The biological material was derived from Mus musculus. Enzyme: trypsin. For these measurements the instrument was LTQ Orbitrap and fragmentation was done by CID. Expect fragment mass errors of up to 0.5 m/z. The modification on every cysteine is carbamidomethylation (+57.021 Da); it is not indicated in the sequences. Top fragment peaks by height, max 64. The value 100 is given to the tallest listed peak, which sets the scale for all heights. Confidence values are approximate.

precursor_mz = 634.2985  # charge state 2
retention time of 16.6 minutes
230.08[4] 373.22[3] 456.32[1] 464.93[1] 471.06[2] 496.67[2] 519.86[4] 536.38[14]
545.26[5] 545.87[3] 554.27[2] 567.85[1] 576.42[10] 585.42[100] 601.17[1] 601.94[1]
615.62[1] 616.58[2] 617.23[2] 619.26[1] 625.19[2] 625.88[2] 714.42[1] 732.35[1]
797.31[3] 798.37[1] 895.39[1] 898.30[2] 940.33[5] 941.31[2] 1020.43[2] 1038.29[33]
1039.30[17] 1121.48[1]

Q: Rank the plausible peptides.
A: TKPSSNVT[Phospho]PEK (prob. 0.99)

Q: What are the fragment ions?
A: 585.42 [parent-H3PO4++], 1038.29 [y9], 1039.30 [y9 isotope], 536.38 [y4-H2O], 940.33 [y9-H3PO4], 230.08 [b2], 519.86 [y9++], 797.31 [b8-H3PO4], 373.22 [y3], 625.19 [parent-H2O++], 1020.43 [y9-H2O], 496.67 [b9++], 456.32 [y4-H3PO4], 1121.48 [b10], 798.37 [b8-H3PO4 isotope]

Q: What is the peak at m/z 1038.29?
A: The peak at m/z 1038.29 belongs to y9, i.e. the last 9 residues (PSSNVTPEK), charge 1+.

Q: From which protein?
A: Tudor domain-containing protein 1 (Tdrd1, Q99MV1), residues 121 to 131.

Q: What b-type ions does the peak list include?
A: b2, b9 and b10.

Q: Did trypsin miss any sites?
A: There are none.